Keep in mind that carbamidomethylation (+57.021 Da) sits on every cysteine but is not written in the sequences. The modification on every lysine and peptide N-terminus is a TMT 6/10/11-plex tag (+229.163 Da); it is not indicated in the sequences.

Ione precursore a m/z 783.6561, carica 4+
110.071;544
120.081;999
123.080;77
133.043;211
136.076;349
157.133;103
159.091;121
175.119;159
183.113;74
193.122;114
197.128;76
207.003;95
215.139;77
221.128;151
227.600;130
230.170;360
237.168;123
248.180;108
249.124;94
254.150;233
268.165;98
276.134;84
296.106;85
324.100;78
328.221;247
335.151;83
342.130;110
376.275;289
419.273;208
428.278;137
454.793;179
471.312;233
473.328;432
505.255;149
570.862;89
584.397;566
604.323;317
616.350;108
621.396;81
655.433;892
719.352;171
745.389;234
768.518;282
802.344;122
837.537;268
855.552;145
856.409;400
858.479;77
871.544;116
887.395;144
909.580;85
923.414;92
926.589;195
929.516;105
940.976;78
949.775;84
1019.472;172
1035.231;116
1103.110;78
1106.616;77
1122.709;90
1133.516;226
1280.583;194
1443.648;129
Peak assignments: 175.119 -> y1 +R, 335.151 -> y2 +C, 505.255 -> y4 +GI, 604.323 -> y5 +V, 719.352 -> y6 +D, 856.409 -> y7 +H, 1019.472 -> y8 +Y, 1133.516 -> y9 +N, 1280.583 -> y10 +F, 1443.648 -> y11 +Y, 802.344 -> y12^2 +C, 887.395 -> y14^2 +GL, 471.312 -> b3 +AGL, 584.397 -> b4 +L, 655.433 -> b5 +A, 768.518 -> b6 +L, 855.552 -> b7 +S, 926.589 -> b8 +A, 837.537 -> b7-H2O, 1122.709 -> b10-H2O, 197.128 -> internal-LT-H2O, 215.139 -> internal-LT, 221.128 -> internal-TF-CO, 249.124 -> internal-TF, 276.134 -> internal-FAG, 296.106 -> internal-CY-CO, 324.100 -> internal-CY, 110.071 -> immonium H, 120.081 -> immonium F, 133.043 -> immonium C(cam), 136.076 -> immonium Y, 230.170 -> whole tag
What it could be: {"AGLLALSALTFAGLCYFNYHDVGICR": "99%"}
Mods: only the fixed ones; Elemental formula: C140[13C]4H220N35[15N]O38S2; Share of listed intensity explained: 65%; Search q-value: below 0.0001; Source protein: Succinate dehydrogenase [ubiquinone] cytochrome b small subunit, mitochondrial (Sdhd, Q9CXV1); Location: 126-151; Organism: Mus musculus; Stretches of unproven order: A1-L3, L9-A12, G13-L14, G23-I24
Probably co-isolated: SLADELALVDVLEDKLKGEMMDLQHGSLFLQTPK (6+), giving 376.275 -> y1, 473.328 -> y2, 616.350 -> b4, 745.389 -> b5, 858.479 -> b6, 929.516 -> b7

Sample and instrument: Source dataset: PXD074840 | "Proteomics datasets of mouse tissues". Organism(s): Mus musculus. Tissue-resolved proteome and N-glycoproteome atlas of adult male and female C57BL/6N mice across many tissues. Each tissue was analysed as a TMT 11-plex set of five males and five females plus a pooled reference. Recorded for this sample: strain: C57BL/6N; sex: male and female mixed in TMT set. Protease used: trypsin. Spectra from Orbitrap Exploris 240, fragmentation method HCD.